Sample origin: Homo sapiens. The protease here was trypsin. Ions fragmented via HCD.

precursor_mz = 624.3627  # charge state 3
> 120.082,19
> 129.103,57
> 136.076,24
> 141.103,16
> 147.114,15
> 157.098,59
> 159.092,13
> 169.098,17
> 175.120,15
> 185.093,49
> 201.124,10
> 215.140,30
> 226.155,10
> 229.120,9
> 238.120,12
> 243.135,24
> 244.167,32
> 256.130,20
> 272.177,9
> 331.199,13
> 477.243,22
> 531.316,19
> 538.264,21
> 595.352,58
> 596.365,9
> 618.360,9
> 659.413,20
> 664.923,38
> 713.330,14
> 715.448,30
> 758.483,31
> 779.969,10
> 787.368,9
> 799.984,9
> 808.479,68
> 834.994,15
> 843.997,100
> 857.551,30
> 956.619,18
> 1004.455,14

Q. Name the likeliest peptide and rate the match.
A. SPAGETPFKVVVKSLSPK, probability 99%

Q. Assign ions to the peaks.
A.
imm F: 120.082
y1-18: 129.103
PA-28 internal: 141.103
y1: 147.114
a2: 157.098
PA internal: 169.098
b2: 185.093
SL internal: 201.124
y2-18: 226.155
b3-18: 238.120
y2: 244.167
b3: 256.130
y3: 331.199
y5: 531.316
y17^3: 595.352
parent-18^3: 618.360
y6: 659.413
y12^2: 664.923
y13^2: 715.448
y7: 758.483
y14^2: 779.969
b8: 787.368
y15^2: 808.479
y16-18^2: 834.994
y16^2: 843.997
y8: 857.551
y9: 956.619